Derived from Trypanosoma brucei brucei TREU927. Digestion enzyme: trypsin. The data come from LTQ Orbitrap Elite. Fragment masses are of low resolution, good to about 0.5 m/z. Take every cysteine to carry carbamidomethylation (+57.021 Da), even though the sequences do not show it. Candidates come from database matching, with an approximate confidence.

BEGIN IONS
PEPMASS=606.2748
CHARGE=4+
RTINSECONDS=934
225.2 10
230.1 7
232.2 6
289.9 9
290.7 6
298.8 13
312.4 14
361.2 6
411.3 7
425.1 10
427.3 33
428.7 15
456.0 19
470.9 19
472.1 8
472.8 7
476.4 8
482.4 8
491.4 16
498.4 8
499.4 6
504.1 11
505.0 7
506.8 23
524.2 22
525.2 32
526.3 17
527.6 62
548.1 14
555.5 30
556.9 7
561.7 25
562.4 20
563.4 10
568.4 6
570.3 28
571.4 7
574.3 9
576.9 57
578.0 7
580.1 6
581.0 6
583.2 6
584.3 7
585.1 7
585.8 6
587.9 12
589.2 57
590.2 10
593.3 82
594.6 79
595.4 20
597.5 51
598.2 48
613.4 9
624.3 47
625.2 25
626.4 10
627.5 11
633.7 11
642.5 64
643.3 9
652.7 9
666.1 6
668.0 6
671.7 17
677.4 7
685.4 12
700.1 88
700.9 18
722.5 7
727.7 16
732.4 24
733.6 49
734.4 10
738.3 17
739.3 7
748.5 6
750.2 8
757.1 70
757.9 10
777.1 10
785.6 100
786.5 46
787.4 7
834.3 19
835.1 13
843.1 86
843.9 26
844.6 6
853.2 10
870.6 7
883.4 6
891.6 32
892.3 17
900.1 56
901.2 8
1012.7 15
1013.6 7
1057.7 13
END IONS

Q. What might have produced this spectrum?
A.
1) SHGEGGVNDGNDMVLREEDVHR 99%

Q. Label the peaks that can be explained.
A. 785.6 y13++ | 700.1 y11++ | 843.1 y14++ | 757.1 y12++ | 642.5 y10++ | 527.6 y8++ | 576.9 y9++ | 900.1 y15++ | 733.6 y20+++ | 624.3 b7+ | 427.3 b9++ | 525.2 b6+ | 570.3 b12++ | 625.2 b7+ isotope | 524.2 y13+++ | 470.9 y7++ | 456.0 b10++ | 738.3 b8+ | 892.3 b10-H2O+ | 685.4 b14++ | 853.2 b9+ | 225.2 b2+ | 739.3 b8+ isotope

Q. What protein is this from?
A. Uncharacterized protein (Tb05.1P6.140, Q57ZS6), residues 575 to 596.

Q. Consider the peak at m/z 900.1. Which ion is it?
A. The peak at m/z 900.1 is y15++: the last 15 residues (NDGNDMVLREEDVHR), charge 2+.

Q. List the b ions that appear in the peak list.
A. b2, b6, b7, b8, b9, b10, b12 and b14.

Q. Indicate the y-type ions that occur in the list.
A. y7, y8, y9, y10, y11, y12, y13, y14, y15 and y20.